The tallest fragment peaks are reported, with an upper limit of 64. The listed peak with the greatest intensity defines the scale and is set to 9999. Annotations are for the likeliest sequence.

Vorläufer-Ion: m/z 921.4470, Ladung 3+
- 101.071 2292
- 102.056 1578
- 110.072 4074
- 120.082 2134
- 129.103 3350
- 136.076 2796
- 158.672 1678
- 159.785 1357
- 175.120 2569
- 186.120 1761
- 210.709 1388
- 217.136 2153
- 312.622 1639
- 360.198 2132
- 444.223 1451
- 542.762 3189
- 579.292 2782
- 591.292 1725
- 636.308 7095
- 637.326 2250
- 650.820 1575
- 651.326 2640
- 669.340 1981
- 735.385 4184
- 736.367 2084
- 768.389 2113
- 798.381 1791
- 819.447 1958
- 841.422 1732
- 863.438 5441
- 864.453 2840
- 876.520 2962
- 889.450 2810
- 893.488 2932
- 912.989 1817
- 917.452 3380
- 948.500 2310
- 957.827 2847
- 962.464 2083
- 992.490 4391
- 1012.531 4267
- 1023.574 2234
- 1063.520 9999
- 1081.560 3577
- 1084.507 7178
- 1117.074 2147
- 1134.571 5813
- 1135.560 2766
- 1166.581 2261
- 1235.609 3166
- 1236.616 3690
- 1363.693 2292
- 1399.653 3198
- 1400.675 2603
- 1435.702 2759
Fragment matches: {"101.071": "imm(Q)", "102.056": "imm(E)", "110.072": "imm(H)", "120.082": "imm(F)", "136.076": "imm(Y)", "175.120": "y1", "360.198": "y3", "444.223": "PFAQ internal", "542.762": "b9^2", "591.292": "b10^2", "636.308": "y5", "735.385": "y6", "841.422": "b15-H2O^2", "863.438": "y7", "992.490": "y8", "1063.520": "y9", "1084.507": "b9", "1134.571": "y10", "1235.609": "y11", "1236.616": "y11 M+1", "1363.693": "y12", "1399.653": "b12"}
Proposed sequence: LYALHEQNDPFAQTAAEQVFENAR
Match probability: 99%
PTMs: none
Calculated mass: 2761.3096 Da
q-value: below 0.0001
Protein match: Chaperone protein HtpG (htpG, A0A8S0XBU3)
Residues: 567-590
Organism: Acididesulfobacillus acetoxydans
Precursor neutral mass: 2761.319 Da

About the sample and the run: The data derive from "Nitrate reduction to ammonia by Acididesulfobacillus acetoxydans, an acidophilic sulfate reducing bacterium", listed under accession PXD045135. The sample was sourced from Acididesulfobacillus acetoxydans. Recorded for this sample: strain: DSM 29876; material: cells; medium: anoxic basal medium with glycerol and yeast extract; time: mid-exponential phase; treatment: nitrate as electron acceptor (20 mM nitrate). Digestion was done with trypsin. How were the spectra acquired? On Orbitrap Exploris 480, using HCD.